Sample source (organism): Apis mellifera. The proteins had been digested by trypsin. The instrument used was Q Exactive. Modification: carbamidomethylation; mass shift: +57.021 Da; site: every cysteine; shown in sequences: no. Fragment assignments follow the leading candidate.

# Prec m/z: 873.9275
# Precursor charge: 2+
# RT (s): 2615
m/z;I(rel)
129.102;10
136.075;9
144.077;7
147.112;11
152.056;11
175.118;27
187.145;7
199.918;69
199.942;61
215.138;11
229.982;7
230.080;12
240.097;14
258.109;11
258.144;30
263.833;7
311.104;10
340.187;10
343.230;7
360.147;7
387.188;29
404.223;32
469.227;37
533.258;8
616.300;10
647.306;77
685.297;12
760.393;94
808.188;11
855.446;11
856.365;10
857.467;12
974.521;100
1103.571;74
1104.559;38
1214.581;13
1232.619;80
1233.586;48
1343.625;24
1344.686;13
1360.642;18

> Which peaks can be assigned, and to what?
{"y1": 175.118, "int TL-CO": 187.145, "int TL": 215.138, "int EQ-H2O": 240.097, "int EQ": 258.109, "b3": 258.144, "b4": 387.188, "y4": 404.223, "y5": 533.258, "y6": 647.306, "y7": 760.393, "b8-H2O": 856.365, "y9": 974.521, "y10": 1103.571, "b11": 1214.581, "y11": 1232.619, "b12": 1343.625}

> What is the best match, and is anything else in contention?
{"SGIEQEETLLNESAAR": 0.99}

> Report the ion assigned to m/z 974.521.
The ion y9 gives the peak at m/z 974.521; it corresponds to the last 9 residues (TLLNESAAR), charge 1+.

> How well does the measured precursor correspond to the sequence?
Calc. m/z 873.9289, error -1.6 ppm.